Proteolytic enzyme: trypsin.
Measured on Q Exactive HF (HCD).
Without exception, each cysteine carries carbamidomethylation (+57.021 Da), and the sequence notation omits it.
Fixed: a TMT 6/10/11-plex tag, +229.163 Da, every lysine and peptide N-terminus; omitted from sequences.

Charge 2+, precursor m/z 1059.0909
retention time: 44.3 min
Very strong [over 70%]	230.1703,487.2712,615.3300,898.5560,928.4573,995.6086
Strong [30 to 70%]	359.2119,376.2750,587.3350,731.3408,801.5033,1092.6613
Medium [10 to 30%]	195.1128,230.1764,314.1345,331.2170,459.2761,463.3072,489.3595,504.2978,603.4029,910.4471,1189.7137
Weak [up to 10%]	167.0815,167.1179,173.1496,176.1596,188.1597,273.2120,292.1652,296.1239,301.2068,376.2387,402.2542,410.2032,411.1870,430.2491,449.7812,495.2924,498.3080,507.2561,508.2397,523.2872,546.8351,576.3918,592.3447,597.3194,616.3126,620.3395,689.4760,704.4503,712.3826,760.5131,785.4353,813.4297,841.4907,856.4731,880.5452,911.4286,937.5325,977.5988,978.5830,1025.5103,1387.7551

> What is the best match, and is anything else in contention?
EQQPTDPPPPPTNLK
Assignment confidence: near certain, 99%
Next best: none in contention

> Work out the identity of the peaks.
928.4573 -> b6, 615.3300 -> b3, 995.6086 -> y7, 230.1703 -> tag ion, 898.5560 -> y6, 487.2712 -> b2, 587.3350 -> a3, 359.2119 -> b1, 1092.6613 -> y8, 376.2750 -> y1, 801.5033 -> y5, 1189.7137 -> y9, 910.4471 -> b6-H2O, 331.2170 -> a1, 459.2761 -> a2, 195.1128 -> internal PP, 489.3595 -> y2, 603.4029 -> y3, 314.1345 -> internal PTD, 911.4286 -> b6-NH3, 813.4297 -> b5, 411.1870 -> internal PTDP, 410.2032 -> internal PPTN, 167.1179 -> internal PP-CO, 296.1239 -> internal PTD-H2O, 620.3395 -> internal PPPTNL, 785.4353 -> a5, 712.3826 -> b4, 546.8351 -> y8 2+, 523.2872 -> internal PPTNL, 977.5988 -> y7-H2O, 704.4503 -> y4, 498.3080 -> y7 2+, 1025.5103 -> b7, 508.2397 -> internal PTDPP, 507.2561 -> internal PPPTN, 880.5452 -> y6-H2O, 292.1652 -> internal PPP, 978.5830 -> y7-NH3, 597.3194 -> b3-H2O

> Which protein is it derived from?
pre-rRNA 2'-O-ribose RNA methyltransferase FTSJ3 (Ftsj3, Q9DBE9), residues 557 to 571.